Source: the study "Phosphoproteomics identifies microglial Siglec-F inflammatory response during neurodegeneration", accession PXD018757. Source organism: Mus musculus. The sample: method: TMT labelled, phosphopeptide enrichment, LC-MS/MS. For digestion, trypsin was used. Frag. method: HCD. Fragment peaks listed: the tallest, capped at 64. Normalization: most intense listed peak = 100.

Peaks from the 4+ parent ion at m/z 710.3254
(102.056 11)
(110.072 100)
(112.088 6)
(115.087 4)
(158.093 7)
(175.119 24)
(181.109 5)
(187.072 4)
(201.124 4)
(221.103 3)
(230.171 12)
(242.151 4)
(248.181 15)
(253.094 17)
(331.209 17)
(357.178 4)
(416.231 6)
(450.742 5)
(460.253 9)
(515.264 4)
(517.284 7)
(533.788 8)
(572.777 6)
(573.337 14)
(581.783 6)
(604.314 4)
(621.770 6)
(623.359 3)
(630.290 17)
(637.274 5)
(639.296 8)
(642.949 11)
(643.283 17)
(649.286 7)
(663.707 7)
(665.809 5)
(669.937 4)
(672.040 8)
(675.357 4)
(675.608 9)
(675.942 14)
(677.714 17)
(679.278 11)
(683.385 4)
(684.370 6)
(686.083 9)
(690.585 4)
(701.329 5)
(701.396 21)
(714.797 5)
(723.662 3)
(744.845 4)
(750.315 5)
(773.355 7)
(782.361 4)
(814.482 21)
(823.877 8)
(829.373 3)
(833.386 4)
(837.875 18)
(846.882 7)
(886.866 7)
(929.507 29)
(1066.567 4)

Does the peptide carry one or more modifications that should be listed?
Yes, specifically a TMT 6/10/11-plex tag on the N-terminus and phosphorylation on S7.

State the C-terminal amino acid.
R, that is, arginine.

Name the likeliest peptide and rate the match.
#1 [TMT6plex]-TGESARS[Phospho]EDDAASGEHDIQIEGVR: near certain

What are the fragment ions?
imm E	102.056
imm H	110.072
imm R-17	112.088
y1-17	158.093
y1	175.119
int. GE	187.072
tag ion	230.171
int. IQ	242.151
int. HD	253.094
y3	331.209
int. DIQ	357.178
b6^2	416.231
b7-98^2	450.742
y4	460.253
b8-98^2	515.264
b3	517.284
y9^2	533.788
b9-98^2	572.777
y5	573.337
b4	604.314
b9^2	621.770
b10-98^2	630.290
b11-98^2	665.809
b5	675.357
b17^3	675.608
b17^3 isotope	675.942
b10^2	679.278
y6-18	683.385
y6-17	684.370
b12-98^2	701.329
y6	701.396
b11^2	714.797
b13-98^2	744.845
b12^2	750.315
b14-98^2	773.355
y7	814.482
b15-98^2	837.875
b15^2	886.866
y8	929.507
y9	1066.567

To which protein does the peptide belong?
Synaptic vesicle 2-related protein (Svop, Q8BFT9), residues 19 to 42.